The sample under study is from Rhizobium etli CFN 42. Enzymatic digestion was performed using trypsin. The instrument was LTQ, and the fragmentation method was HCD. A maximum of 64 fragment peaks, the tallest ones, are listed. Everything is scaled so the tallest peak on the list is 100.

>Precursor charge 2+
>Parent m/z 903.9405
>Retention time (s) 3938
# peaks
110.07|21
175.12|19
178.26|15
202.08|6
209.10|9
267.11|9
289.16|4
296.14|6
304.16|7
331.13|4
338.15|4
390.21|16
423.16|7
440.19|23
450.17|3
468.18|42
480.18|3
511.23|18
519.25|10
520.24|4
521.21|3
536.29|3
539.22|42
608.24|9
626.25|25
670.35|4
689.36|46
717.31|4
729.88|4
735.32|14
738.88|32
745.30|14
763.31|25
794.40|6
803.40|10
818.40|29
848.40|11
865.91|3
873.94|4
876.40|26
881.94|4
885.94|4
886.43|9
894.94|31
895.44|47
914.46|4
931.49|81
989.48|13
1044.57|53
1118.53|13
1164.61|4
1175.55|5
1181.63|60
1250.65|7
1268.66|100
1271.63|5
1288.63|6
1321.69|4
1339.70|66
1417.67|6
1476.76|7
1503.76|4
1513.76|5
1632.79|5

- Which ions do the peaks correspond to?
  110.07 Imm-H, 175.12 y1, 202.08 b2, 209.10 int HA, 267.11 int EH, 289.16 y2, 296.14 int HAS, 331.13 b3, 338.15 int EHA, 390.21 y3, 440.19 a4, 450.17 b4-H2O, 468.18 b4, 511.23 a5, 519.25 y4, 521.21 b5-H2O, 539.22 b5, 608.24 b6-H2O, 626.25 b6, 670.35 y12++, 689.36 y6, 729.88 y13-H2O++, 735.32 a7, 738.88 y13++, 745.30 b7-H2O, 763.31 b7, 794.40 y14-H2O++, 803.40 y14++, 818.40 y7, 848.40 a8, 876.40 b8, 894.94 parent-H2O++, 895.44 parent-H2O++ isotope, 914.46 y8-NH3, 931.49 y8, 989.48 b9, 1044.57 y9, 1118.53 b10, 1164.61 y10-NH3, 1175.55 b11, 1181.63 y10, 1250.65 y11-H2O, 1268.66 y11, 1288.63 b12, 1321.69 y12-H2O, 1339.70 y12, 1417.67 b13, 1476.76 y13

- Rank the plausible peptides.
  SNEHASHILEGLETNR - almost certain, 99%
Apparently also in the isolation window: HRLESTIHAIESEER, charge 2, m/z 903.96; its peaks: 304.16 y2, 520.24 y4, 536.29 b4, 1271.63 y11, 1503.76 b13, 1513.76 y13, 1632.79 b14